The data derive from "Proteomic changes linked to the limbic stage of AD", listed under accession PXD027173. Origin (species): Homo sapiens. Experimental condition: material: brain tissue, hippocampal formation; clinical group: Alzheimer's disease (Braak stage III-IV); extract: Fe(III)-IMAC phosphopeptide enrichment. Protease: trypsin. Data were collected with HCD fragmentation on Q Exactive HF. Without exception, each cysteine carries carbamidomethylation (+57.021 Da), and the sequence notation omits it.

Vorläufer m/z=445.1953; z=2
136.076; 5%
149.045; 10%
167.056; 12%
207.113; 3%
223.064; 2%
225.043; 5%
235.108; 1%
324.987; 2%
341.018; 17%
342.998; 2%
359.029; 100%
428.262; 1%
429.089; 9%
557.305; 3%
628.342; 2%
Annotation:
b2 235.108
y4-H3PO4 428.262
y5-H3PO4 557.305
y6-H3PO4 628.342
a2 207.113
immonium Y 136.076
Matches:
1. YAEAVT[+79.9663]R (90%)
Chemical formula: C35H57N10O15P
Error: +2.0 ppm
Explained intensity: 9%
Cleavages seen: 1 of 6
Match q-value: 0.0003
Protein's organism: Homo sapiens
Order not fixed by the main ion series: Y1-A2, E3-R7